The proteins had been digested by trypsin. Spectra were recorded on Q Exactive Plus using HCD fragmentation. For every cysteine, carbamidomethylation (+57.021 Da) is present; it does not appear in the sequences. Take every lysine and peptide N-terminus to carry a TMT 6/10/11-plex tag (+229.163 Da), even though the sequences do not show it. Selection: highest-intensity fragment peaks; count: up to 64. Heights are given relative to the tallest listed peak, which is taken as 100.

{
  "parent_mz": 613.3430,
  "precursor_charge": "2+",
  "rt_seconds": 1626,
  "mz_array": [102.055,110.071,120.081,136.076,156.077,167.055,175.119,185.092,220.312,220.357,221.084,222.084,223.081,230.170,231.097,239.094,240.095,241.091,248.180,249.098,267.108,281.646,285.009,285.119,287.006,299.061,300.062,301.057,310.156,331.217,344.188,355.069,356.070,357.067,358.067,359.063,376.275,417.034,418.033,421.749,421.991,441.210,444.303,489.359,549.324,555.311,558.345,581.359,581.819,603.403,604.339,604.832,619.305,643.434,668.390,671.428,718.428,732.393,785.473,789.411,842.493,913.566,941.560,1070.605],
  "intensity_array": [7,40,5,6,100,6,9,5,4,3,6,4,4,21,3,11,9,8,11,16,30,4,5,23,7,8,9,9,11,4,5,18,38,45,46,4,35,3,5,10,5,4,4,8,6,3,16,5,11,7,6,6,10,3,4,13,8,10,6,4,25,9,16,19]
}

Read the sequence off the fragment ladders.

Taking the precursor at m/z 613.3430 with its charge of 2+, we get a neutral mass of 1224.671 Da.

y-ion ladder, read starting at the C-terminus, from H2O plus a proton (19.018):
y1 156.077: +137.059 = H
y2 285.119: +129.042 = E
y(n) 441.210: +156.091 = a gap that may be R, or G + V (this step gives no order)
Difference between MH+ and the last y ion: 784.47 = residues not identified by this step

b ions read from the N-terminal end; the starting point is a proton (1.007):
b1 331.217: +330.210 = T with the terminal +229.16
b2 444.303: +113.086 = L/I
b3 558.345: +114.042 = N
b4 671.428: +113.083 = L/I
b5 785.473: +114.045 = N
b6 842.493: +57.020 = G
b7 941.560: +99.067 = V
b8 1070.605: +129.045 = E
Step from the last b ion to MH+ less water: 137.06 = H

Spectrum assigned to TLNINGVEH (calc. 1224.667 Da). The mass differences alone cannot distinguish L from I.

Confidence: secure
Ion assignments: imm(E) 102.055; imm(H) 110.071; y1 156.077; tag ion 230.170; y2-18 267.108; y2 285.119; b1 331.217; y4 441.210; b2 444.303; b3 558.345; precursor-18(2+) 604.339; precursor-17(2+) 604.832; a4 643.434; b4 671.428; b5 785.473; b6 842.493; a7 913.566; b7 941.560; b8 1070.605